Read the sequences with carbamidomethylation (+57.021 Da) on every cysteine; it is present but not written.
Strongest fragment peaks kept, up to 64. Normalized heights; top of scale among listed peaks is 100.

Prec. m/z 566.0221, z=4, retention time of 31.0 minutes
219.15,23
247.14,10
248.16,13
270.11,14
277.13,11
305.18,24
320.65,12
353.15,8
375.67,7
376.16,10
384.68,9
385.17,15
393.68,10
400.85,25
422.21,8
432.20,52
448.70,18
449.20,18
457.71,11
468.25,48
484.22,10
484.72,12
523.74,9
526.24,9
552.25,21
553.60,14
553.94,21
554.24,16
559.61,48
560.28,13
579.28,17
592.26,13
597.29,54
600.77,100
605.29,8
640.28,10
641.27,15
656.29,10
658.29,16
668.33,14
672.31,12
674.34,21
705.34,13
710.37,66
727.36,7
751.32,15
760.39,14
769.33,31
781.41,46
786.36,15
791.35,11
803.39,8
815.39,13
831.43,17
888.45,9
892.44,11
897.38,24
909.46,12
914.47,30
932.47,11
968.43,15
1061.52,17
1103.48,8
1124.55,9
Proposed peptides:
1. FVLRDEATEPGDQENKPCR - 99%
PTMs: only the fixed ones
Formula: C94H149N29O34S
Monoisotopic mass: 2260.0542 Da
Explained intensity: 39%
Protein: Huntingtin (HTT, P42858)
Residues: 647-665
Explained peaks: 600.77: y10^2; 432.20: y3; 914.47: b8-H2O; 400.85: y10^3; 219.15: a2; 552.25: y9^2; 674.34: y5; 1061.52: b9; 831.43: b7; 786.36: y6-NH3; 385.17: TEPG internal; 760.39: b6; 270.11: PGD internal; 592.26: y10-NH3^2; 705.34: y18^3; 672.31: y17^3; 932.47: b8; 457.71: y7-NH3^2; 656.29: y11-H2O^2; 247.14: b2; 393.68: y6-NH3^2; 523.74: y8^2; 803.39: y6; 1103.48: y9

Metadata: The sample originates from Homo sapiens. Conditions of this sample: run type: fraction series; material: cell lysate tryptic digest; method: 2D SCX-RP UHPLC-MS/MS, short gradients; fraction: SCX 50 mM salt step. Cleavage enzyme: trypsin. Tandem mass spectra were obtained by HCD.